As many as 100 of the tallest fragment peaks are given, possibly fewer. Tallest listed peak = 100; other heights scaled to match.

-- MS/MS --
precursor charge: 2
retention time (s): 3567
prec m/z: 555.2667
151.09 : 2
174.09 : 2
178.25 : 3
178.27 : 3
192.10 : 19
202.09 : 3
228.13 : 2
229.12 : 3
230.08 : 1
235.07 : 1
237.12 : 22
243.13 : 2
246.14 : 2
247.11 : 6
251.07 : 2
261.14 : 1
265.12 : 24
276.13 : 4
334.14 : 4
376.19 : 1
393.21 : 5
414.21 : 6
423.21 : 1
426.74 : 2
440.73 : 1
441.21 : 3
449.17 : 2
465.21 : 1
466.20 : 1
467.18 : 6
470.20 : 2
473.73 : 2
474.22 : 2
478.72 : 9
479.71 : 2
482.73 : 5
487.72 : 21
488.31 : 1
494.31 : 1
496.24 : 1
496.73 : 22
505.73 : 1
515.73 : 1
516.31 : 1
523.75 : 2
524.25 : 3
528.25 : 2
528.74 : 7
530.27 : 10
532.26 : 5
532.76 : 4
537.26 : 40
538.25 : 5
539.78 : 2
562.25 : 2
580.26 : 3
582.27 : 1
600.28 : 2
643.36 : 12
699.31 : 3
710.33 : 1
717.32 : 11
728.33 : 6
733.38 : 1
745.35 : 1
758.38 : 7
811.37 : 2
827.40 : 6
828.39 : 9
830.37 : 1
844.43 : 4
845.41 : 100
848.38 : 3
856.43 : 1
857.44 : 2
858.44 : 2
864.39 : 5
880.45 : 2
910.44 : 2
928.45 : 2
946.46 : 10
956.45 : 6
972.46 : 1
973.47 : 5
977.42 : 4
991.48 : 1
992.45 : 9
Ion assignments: 228.13 (y2-H2O) | 229.12 (y2-NH3) | 237.12 (a2) | 246.14 (y2) | 247.11 (b2-H2O) | 265.12 (b2) | 276.13 (internal FQ) | 334.14 (b3-H2O) | 376.19 (y3-NH3) | 393.21 (y3) | 414.21 (y7-H2O++) | 423.21 (y7++) | 449.17 (b4-H2O) | 467.18 (b4) | 473.73 (y8++) | 487.72 (b8-H2O++) | 496.73 (b8++) | 530.27 (y4) | 562.25 (b5-H2O) | 580.26 (b5) | 643.36 (y5) | 699.31 (b6-H2O) | 717.32 (b6) | 758.38 (y6) | 827.40 (y7-H2O) | 828.39 (y7-NH3) | 845.41 (y7) | 864.39 (b7) | 928.45 (y8-H2O) | 946.46 (y8) | 992.45 (b8)
Candidates, best first:
1) YTSDLHFQV - secure
Chemical formula: C51H72N12O16
Theoretical neutral mass: 1108.5189 Da
Mass error: -0.1 ppm
Share of listed intensity explained: 62%
Backbone bonds with an ion: 8 of 8
Taxon: Homo sapiens

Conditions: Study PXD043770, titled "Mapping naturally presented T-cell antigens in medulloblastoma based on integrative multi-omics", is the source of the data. The sample was obtained from Homo sapiens. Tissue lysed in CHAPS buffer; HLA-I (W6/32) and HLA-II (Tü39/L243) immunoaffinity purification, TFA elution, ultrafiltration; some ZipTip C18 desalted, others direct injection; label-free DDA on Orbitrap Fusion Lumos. Sample details: material: brain tumor tissue; clinical group: medulloblastoma; extract: HLA class I immunoprecipitation (W6/32). The peptides under study were measured in the absence of a protease digestion step. Data were collected with CID fragmentation on Orbitrap Fusion Lumos.